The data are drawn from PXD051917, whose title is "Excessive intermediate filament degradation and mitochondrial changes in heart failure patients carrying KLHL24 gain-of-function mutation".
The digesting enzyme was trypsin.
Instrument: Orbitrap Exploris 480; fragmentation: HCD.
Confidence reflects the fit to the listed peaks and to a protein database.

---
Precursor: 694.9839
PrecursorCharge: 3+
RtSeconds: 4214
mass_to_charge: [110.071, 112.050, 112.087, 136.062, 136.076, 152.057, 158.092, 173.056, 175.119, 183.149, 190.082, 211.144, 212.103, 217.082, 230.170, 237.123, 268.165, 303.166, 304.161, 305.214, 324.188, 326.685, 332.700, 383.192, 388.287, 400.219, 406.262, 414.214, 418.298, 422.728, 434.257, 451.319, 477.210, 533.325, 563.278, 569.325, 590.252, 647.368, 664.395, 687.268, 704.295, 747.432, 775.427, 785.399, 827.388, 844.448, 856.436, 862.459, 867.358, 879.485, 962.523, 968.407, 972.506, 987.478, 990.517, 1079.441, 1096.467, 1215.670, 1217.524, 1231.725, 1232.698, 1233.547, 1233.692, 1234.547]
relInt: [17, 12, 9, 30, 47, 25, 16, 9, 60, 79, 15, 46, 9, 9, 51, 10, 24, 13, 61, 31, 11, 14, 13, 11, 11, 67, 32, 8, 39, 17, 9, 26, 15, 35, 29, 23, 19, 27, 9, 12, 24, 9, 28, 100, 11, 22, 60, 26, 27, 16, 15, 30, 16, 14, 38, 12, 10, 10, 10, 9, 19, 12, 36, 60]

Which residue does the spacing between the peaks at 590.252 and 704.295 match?
Spacing 114.043 -> asparagine (N), residue mass 114.043.

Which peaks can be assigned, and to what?
175.119 -> y1 +R, 304.161 -> y2 +E, 590.252 -> y5 +GND, 704.295 -> y6 +N, 867.358 -> y7 +Y, 968.407 -> y8 +T, 1096.467 -> y9 +Q, 406.262 -> b1 +(tmtpro)-T, 569.325 -> b2 +Y, 785.399 -> b4 +TD, 856.436 -> b5 +A, 987.478 -> b6 +M, 158.092 -> y1-NH3, 687.268 -> y6-NH3, 1079.441 -> y9-NH3, 112.087 -> immonium R-NH3, 136.076 -> immonium Y, 305.214 -> intact tag

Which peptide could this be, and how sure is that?
  (tmtpro)-TYTDAMQTYNGNDER (very high)

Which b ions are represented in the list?
b1, b2, b4, b5 and b6.

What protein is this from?
Tetraspanin-7 (TSPAN7, P41732), residues 123 to 137.